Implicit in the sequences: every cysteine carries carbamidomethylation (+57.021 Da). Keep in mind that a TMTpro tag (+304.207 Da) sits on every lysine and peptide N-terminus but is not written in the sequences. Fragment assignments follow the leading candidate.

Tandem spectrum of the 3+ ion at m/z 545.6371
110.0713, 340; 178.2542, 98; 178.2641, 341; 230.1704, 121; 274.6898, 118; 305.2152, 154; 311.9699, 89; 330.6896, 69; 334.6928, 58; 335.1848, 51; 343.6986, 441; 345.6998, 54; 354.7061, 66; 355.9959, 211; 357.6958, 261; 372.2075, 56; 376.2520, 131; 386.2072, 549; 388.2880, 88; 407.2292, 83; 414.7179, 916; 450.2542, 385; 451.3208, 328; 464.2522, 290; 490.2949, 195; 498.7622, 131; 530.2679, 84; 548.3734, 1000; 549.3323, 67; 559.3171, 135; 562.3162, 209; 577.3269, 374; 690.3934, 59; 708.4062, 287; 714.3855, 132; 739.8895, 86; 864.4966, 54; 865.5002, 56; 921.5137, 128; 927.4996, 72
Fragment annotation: 110.07 [H immonium], 274.69 [y2^2], 305.22 [whole tag], 354.71 [y3^2], 357.70 [b4^2], 376.25 [b1], 386.21 [b5^2], 414.72 [b6^2], 451.32 [y1], 464.25 [b7^2], 490.29 [b2], 548.37 [y2], 549.33 [a3], 559.32 [b3-H2O], 577.33 [b3], 690.39 [y3-H2O], 708.41 [y3], 714.39 [b4], 864.50 [y5], 865.50 [y5+i], 921.51 [y6], 927.50 [b7]
Assignment: ANSHGGVCPK, 99%
Modifications: only the fixed ones | Formula: C57[13C]14H117N17[15N]4O20S | Matched intensity: 68% | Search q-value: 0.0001 | Protein: Disintegrin and metalloproteinase domain-containing protein 17 (Adam17, Q9Z0F8) | Protein positions: 358-367 | Species: Mus musculus | Stretches of unproven order: none

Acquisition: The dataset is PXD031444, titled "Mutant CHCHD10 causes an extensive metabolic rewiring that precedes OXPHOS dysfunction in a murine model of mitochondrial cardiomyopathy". Organism(s): Mus musculus. Experimental condition: material: heart. Enzyme used for proteolysis: trypsin. Setup: Orbitrap Fusion Lumos, HCD.